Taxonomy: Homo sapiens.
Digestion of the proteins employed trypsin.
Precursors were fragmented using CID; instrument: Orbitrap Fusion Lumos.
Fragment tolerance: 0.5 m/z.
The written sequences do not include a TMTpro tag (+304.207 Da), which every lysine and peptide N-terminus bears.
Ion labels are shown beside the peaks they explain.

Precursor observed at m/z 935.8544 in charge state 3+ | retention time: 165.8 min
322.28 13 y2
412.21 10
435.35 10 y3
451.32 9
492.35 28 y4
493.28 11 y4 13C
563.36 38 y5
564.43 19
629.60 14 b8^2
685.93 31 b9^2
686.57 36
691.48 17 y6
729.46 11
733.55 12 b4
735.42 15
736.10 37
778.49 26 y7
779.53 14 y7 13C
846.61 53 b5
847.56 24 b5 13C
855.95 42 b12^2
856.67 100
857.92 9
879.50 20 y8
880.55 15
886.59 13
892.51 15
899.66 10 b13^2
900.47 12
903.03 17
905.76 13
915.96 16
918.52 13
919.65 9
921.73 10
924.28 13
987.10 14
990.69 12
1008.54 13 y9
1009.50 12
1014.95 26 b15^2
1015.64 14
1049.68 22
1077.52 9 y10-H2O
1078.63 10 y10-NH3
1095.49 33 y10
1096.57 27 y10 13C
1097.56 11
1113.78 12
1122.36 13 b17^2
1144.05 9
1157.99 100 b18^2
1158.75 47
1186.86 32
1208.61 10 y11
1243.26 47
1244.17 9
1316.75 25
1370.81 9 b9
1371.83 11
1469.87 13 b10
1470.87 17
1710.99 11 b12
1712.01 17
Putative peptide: SILDLPWQIVQISETSQAGLFR (prob. 0.99)
Theoretical neutral mass: 2804.5397 Da
Protein match: DNA polymerase epsilon catalytic subunit A (POLE, Q07864)
Location: 1325-1346
Protein's organism: Homo sapiens